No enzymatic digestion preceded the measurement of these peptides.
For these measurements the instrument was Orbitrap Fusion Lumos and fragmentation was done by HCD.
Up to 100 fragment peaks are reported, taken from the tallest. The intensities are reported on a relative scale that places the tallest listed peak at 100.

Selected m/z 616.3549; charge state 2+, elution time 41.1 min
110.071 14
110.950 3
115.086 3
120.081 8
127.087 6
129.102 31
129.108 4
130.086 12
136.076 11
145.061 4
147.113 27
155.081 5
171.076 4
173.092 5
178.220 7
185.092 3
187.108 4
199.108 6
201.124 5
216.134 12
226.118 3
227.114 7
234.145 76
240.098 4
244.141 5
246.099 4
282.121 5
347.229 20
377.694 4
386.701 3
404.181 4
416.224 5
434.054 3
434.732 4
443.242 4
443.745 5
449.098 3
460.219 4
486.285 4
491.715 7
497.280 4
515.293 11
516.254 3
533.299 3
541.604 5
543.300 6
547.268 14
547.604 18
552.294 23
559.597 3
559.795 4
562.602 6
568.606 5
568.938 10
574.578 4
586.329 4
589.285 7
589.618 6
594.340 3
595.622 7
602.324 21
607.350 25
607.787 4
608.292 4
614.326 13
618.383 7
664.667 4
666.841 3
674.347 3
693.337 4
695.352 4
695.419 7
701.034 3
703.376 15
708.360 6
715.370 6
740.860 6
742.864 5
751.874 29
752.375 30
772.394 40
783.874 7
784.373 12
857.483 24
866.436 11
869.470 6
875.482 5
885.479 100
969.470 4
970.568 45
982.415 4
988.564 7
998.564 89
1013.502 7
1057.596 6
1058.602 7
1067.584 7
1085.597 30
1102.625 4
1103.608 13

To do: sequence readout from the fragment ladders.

The neutral mass calculated from the precursor m/z 616.3549 and charge 2+ is 1230.695 Da.

y series | from C-terminus | start H2O + H+ (19.018):
y1 147.113: +128.095 = K
y2 234.145: +87.032 = S
y3 347.229: +113.084 = L/I
y ion 618.383: +271.154 = a gap, left open
y ion 875.482: +257.099 = a mass that would fit A + W, or E + Q
y ion 988.564: +113.082 = L/I
MH+ - last y ion: 243.14 = a mass that would fit D + K, or R + S

From the N-terminus, the b series, with one proton (1.007) as its origin:
b2 244.141: +243.134 = a mass that would fit D + K, or R + S
b ion 614.326: +370.185 = a gap, left open
b ion 715.370: +101.044 = T
b ion 772.394: +57.024 = G
b ion 885.479: +113.085 = L/I
b ion 998.564: +113.085 = L/I
b ion 1085.597: +87.033 = S
Subtract the last b ion from the whole peptide (MH+, less water): 128.09 = K

These steps get as far as <gap 243.134>L<gap 257.099>TGLLSK, leaving the gaps open. Each L may be isoleucine.

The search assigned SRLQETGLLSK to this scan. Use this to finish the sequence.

The gap of 243.134 is SR, calculated 243.133.
The gap of 257.099 is QE, calculated 257.101.
Whole peptide: calculated 1230.693 Da, measured 1230.695.

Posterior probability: 0.99
Explained peaks: y(1) = 147.113 | y(2) = 234.145 | y(3) = 347.229 | y(6) = 618.383 | y(8) = 875.482 | y(9) = 988.564 | b(2) = 244.141 | b(5) = 614.326 | b(6) = 715.370 | b(7) = 772.394 | b(7)²⁺ = 386.701 | b(8) = 885.479 | b(8)²⁺ = 443.242 | b(9) = 998.564 | b(10) = 1085.597 | b(10)²⁺ = 543.300 | y(1)-H2O = 129.102 | y(1)-NH3 = 130.086 | y(2)-H2O = 216.134 | b(2)-NH3 = 227.114 | b(7)-H2O²⁺ = 377.694 | b(8)-NH3²⁺ = 434.732 | b(10)-H2O = 1067.584 | a(5) = 586.329 | a(8) = 857.483 | a(9) = 970.568 | a(10) = 1057.596 | precursor-H2O²⁺ = 607.350 | int LS = 201.124 | a(10) 13C = 1058.602